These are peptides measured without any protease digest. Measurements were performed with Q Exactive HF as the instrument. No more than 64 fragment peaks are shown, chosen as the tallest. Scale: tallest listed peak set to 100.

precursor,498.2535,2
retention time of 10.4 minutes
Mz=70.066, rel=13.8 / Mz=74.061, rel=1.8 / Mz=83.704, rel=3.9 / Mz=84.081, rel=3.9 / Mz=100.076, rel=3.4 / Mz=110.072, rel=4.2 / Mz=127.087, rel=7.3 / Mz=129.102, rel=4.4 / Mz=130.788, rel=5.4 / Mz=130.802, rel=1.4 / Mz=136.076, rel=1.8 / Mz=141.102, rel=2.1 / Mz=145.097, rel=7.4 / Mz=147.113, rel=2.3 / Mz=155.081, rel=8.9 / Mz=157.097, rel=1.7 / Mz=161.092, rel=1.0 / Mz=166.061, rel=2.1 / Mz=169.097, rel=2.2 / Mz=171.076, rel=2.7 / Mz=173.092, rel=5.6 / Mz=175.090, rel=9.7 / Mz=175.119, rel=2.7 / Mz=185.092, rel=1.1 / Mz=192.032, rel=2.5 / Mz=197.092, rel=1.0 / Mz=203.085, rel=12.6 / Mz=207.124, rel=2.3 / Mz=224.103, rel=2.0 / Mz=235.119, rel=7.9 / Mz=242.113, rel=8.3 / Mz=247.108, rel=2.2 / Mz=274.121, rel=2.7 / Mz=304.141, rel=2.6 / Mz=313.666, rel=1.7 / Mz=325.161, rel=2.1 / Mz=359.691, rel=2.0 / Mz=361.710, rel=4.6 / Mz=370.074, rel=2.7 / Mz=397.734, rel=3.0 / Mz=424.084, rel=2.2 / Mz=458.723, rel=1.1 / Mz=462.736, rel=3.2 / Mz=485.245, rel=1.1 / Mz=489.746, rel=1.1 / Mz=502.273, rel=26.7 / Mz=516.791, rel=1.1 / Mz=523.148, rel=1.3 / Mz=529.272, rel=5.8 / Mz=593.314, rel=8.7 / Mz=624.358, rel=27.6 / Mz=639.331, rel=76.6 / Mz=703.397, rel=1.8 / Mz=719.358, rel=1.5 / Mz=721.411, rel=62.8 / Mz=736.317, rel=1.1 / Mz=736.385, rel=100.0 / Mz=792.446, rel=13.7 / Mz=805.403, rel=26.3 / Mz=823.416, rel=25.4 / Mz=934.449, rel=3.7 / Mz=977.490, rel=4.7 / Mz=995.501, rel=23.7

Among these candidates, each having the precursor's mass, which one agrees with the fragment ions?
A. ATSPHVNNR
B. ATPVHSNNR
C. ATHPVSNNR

Chosen: A (ATSPHVNNR).

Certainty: high
Peak annotations:
- 175.119: y1
- 502.273: y4
- 639.331: y5
- 736.385: y6
- 823.416: y7
- 462.736: y8(2+)
- 173.092: b2
- 485.245: y4-17
- 719.358: y6-17
- 805.403: y7-18
- 155.081: b2-18
- 242.113: b3-18
- 145.097: a2
- 489.746: prec-17(2+)
- 995.501: prec
- 157.097: int(SP-28)
- 185.092: int(SP)
- 207.124: int(PH-28)
- 235.119: int(PH)
- 70.066: Imm-P
- 74.061: Imm-T
- 110.072: Imm-H